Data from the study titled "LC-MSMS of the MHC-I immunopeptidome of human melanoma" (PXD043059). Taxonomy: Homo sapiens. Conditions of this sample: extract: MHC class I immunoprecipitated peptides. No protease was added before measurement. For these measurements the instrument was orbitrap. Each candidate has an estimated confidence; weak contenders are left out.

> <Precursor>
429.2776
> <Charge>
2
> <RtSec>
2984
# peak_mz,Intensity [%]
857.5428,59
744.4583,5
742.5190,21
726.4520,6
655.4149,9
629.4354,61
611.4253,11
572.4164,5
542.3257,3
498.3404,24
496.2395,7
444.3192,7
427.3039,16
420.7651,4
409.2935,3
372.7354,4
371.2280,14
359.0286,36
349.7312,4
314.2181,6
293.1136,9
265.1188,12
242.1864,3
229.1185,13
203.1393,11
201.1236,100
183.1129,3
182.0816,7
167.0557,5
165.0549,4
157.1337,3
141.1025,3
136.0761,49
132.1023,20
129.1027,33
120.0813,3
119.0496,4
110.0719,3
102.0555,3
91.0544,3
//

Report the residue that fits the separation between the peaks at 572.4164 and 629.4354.
The step is 57.0190; glycine (G) has residue mass 57.0215 and matches it.

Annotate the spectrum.
132.1023 y1 | 201.1236 a2 | 203.1393 y2 | 229.1185 b2 | 242.1864 int KI | 314.2181 int GKK | 420.7651 precursor-NH3 2+ | 427.3039 int LGKK | 444.3192 y4 | 542.3257 b5 | 572.4164 y5 | 629.4354 y6 | 655.4149 b6 | 726.4520 b7 | 742.5190 y7 | 857.5428 precursor

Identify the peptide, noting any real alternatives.
DLGKKIAL
Confidence: 0.99